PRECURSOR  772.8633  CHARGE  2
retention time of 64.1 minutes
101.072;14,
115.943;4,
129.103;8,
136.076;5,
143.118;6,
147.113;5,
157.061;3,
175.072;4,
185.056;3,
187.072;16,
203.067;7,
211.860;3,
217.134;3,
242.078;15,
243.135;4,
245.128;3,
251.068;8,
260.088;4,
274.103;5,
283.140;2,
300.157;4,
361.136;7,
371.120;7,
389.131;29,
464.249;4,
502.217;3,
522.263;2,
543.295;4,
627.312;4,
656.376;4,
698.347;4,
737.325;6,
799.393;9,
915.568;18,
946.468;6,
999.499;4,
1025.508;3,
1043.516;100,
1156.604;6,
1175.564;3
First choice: DSGEIPFTAYSTTR, probability 99%
Modifications: none | Calculated monoisotopic mass: 1543.7155 Da | Share of listed intensity explained: 74% | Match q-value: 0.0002
Peak labels: 136.076 = imm Y | 175.072 = a2 | 185.056 = b2-H2O | 187.072 = internal GE | 203.067 = b2 | 217.134 = internal PF-CO | 242.078 = b3-H2O | 243.135 = internal EI | 245.128 = internal PF | 260.088 = b3 | 274.103 = internal SGE | 300.157 = internal GEI | 361.136 = a4 | 371.120 = b4-H2O | 389.131 = b4 | 464.249 = y4 | 502.217 = b5 | 522.263 = y9(2+) | 627.312 = y5 | 698.347 = y6 | 799.393 = y7 | 946.468 = y8 | 1025.508 = y9-H2O | 1043.516 = y9 | 1156.604 = y10

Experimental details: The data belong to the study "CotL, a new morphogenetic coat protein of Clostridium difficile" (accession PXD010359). Species of origin: Clostridioides difficile 630. Recorded for this sample: strain: 630; material: spores; extract: total spore proteins, urea 8 M. The digest was prepared with trypsin. Instrument: Q Exactive HF; fragmentation: HCD.